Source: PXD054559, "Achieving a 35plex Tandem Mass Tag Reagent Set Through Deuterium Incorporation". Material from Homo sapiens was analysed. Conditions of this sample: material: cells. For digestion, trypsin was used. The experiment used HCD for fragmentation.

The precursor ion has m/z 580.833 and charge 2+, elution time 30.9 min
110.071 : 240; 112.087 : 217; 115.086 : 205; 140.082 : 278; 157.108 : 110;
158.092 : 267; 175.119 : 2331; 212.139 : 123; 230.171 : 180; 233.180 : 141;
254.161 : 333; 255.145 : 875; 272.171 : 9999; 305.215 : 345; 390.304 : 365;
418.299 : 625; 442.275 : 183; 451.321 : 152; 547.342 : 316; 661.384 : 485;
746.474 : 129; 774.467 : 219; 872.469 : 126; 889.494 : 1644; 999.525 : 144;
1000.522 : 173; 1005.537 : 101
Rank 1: (+304.21)-IENLDPR (firm, 99%)
Modifications: a TMTpro tag on the N-terminus; Molecular formula: C44[13C]7H86N12[15N]2O16; Matched intensity: 91%; Bonds covered: 6 of 6; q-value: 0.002; Organism: Homo sapiens; Observed mass: 1159.651 Da; Order not fixed by the main ion series: none
Annotation: immonium R-NH3 112.087; y1-H2O 157.108; y1-NH3 158.092; y1 175.119; y2-H2O 254.161; y2-NH3 255.145; y2 272.171; tag ion 305.215; a1 390.304; b1 418.299; b2 547.342; b3 661.384; a4 746.474; b4 774.467; b5-NH3 872.469; b5 889.494